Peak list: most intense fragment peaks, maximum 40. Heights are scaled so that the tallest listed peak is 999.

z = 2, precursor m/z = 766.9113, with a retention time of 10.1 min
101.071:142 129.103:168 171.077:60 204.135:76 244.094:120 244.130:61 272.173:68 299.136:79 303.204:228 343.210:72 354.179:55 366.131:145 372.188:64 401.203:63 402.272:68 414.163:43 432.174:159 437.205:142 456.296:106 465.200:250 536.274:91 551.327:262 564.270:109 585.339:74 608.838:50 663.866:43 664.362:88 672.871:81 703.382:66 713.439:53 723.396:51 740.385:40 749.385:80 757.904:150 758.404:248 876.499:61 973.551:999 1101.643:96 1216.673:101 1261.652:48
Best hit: STQDKPYKEIAPR, probability 0.99
Modifications: none; Backbone bonds with an ion: 11 of 12; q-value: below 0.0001; Stretches of unproven order: P12-R13
Assigned peaks: 272.173 = y2, 343.210 = y3, 456.296 = y4, 585.339 = y5, 713.439 = y6, 876.499 = y7, 973.551 = y8, 1101.643 = y9, 551.327 = y9(2+), 1216.673 = y10, 608.838 = y10(2+), 672.871 = y11(2+), 723.396 = y12(2+), 432.174 = b4, 1261.652 = b11, 663.866 = y11-H2O(2+), 664.362 = y11-NH3(2+), 171.077 = b2-H2O, 299.136 = b3-H2O, 414.163 = b4-H2O, 757.904 = parent-H2O(2+), 758.404 = parent-NH3(2+), 244.094 = internal QD, 244.130 = internal DK, 372.188 = internal QDK, 101.071 = imm(Q)

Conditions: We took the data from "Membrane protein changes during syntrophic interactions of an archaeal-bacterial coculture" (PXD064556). Species in the dataset: Nitratidesulfovibrio vulgaris str. Hildenborough and Methanococcus maripaludis S2. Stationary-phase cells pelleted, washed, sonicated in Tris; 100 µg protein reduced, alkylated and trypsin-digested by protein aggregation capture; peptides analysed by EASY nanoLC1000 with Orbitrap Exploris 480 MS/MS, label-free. The sample: material: whole cells; medium: CCMA medium, anaerobic, 37 °C; time: stationary phase. Cleavage enzyme: trypsin. The instrument was Orbitrap Exploris 480, and the fragmentation method was HCD.